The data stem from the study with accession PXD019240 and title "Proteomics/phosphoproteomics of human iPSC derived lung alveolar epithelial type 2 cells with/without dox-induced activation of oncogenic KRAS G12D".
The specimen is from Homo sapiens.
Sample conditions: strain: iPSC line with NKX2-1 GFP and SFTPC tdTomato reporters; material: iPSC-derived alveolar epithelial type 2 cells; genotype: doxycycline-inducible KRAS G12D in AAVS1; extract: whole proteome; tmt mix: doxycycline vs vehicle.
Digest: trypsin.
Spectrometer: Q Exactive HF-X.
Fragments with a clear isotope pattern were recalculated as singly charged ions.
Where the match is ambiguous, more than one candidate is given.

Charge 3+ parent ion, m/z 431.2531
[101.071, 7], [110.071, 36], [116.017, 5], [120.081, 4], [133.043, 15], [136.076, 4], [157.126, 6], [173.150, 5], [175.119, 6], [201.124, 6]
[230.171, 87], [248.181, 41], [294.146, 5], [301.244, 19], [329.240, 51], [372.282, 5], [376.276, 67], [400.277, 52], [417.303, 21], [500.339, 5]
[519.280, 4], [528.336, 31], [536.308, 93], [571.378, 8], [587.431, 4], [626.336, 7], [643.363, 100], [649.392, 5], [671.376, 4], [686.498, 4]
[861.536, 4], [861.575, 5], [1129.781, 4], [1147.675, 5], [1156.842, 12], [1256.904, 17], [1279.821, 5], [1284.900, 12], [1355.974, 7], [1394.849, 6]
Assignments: 376.276: y1+ +K[TMT6plex], 536.308: y2+ +C[Carbamidomethyl], 649.392: y3+ +L, 329.240: b1+ +[TMT6plex]-V, 400.277: b2+ +A, 528.336: b3+ +Q, 643.363: b4+ +D, 519.280: y2-NH3+, 626.336: b4-NH3+, 301.244: a1+, 372.282: a2+, 500.339: a3+, 101.071: imm. Q, 133.043: imm. C(cam), 230.171: intact tag
Peptide: [TMT6plex]-VAQDLC[Carbamidomethyl]K[TMT6plex]
Estimated probability: 99%
Modifications: a TMT 6/10/11-plex tag on the N-terminus, carbamidomethylation on C6 and a TMT 6/10/11-plex tag on K7 | Theoretical neutral mass: 1290.7372 Da | Error: +0.2 ppm | Matched intensity: 70% | Source protein: Electron transfer flavoprotein subunit alpha, mitochondrial (ETFA, P13804) | Location: 63-69 | Precursor neutral mass: 1290.737 Da | Order taken from the database: none